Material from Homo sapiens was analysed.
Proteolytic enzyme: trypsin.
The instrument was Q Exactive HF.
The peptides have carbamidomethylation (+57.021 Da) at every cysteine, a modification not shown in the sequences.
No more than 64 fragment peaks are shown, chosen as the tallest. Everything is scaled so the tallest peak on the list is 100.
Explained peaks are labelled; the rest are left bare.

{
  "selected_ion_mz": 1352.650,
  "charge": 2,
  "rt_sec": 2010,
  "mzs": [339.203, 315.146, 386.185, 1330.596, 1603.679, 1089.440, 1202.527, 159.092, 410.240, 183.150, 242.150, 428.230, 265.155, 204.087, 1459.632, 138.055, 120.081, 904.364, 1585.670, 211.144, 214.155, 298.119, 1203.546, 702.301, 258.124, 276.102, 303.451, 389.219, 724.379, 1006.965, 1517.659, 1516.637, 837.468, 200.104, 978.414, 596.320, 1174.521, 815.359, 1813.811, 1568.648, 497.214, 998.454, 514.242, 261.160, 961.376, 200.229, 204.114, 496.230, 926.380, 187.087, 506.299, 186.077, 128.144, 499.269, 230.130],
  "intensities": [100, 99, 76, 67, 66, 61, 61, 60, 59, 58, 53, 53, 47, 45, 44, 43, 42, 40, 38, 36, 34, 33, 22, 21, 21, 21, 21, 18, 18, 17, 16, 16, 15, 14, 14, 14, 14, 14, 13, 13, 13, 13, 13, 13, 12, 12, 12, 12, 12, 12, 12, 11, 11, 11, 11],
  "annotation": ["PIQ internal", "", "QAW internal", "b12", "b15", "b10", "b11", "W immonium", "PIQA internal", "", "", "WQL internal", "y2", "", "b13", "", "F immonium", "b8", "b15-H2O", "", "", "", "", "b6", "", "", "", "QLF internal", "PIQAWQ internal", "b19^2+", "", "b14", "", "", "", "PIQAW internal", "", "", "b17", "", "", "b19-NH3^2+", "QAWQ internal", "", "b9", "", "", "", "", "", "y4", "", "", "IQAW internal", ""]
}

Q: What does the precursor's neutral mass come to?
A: Neutral mass: 2703.285 Da; formula: (m/z − 1.00728) × 2.

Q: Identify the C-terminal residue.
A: Valine, i.e. V.

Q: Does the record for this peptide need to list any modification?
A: No modifications to list.

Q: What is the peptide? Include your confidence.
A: YLCGAHSDGQLQEGSPIQAWQLFV [0.99]

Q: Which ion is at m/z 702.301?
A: The peak at m/z 702.301 is assigned to b6, which represents the first 6 residues (YLCGAH), charge 1+.

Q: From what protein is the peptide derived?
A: Polymeric immunoglobulin receptor (PIGR, P01833), residues 323 to 346.